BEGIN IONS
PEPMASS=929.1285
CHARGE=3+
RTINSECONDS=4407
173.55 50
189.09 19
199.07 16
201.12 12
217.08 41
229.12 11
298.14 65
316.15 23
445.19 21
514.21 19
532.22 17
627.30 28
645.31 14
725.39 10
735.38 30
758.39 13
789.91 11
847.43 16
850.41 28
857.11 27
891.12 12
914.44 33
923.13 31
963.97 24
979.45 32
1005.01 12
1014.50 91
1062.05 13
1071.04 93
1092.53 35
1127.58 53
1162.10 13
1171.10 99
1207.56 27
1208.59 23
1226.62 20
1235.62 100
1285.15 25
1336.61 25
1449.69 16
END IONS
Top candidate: DTVESLITVVEKLEDLEDC[Carbamidomethyl]SVLTR plus a sodium ion in place of a proton (+21.982 Da), site not determined, fairly confident
From protein: Cis-aconitate decarboxylase (Acod1, P54987)
Protein positions: 434-457
Precursor neutral mass: 2784.364 Da
Fragment assignments: 735.38 -> y6, 850.41 -> y7 +D, 979.45 -> y8 +E, 1092.53 -> y9 +L, 1207.56 -> y10 +D, 1336.61 -> y11 +E, 1449.69 -> y12 +L, 914.44 -> y15++ +VE[Cation:Na]K, 963.97 -> y16++ +V, 1014.50 -> y17++ +T, 1071.04 -> y18++ +I, 1127.58 -> y19++ +L, 1171.10 -> y20++ +S, 1235.62 -> y21++ +E, 1285.15 -> y22++ +V, 857.11 -> y22+++, 217.08 -> b2 +DT, 316.15 -> b3 +V, 445.19 -> b4 +E, 532.22 -> b5 +S, 645.31 -> b6 +L, 758.39 -> b7 +I, 725.39 -> b13++, 789.91 -> b14++ +E, 847.43 -> b15++ +D, 1162.10 -> y20-H2O++, 1226.62 -> y21-H2O++, 199.07 -> b2-H2O, 298.14 -> b3-H2O, 514.21 -> b5-H2O, 627.30 -> b6-H2O, 189.09 -> a2, 923.13 -> p-H2O+++, 201.12 -> TV internal, 229.12 -> VE internal

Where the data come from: Sample species: Mus musculus. The sample: material: macrophage protein extract; treatment: LPS stimulation overnight; dose: 500 ng/ml LPS; extract: immunoprecipitation with biotinylated monoclonal antibody. The proteins underwent trypsin digestion. Instrument = Orbitrap Fusion Lumos; fragmentation = HCD.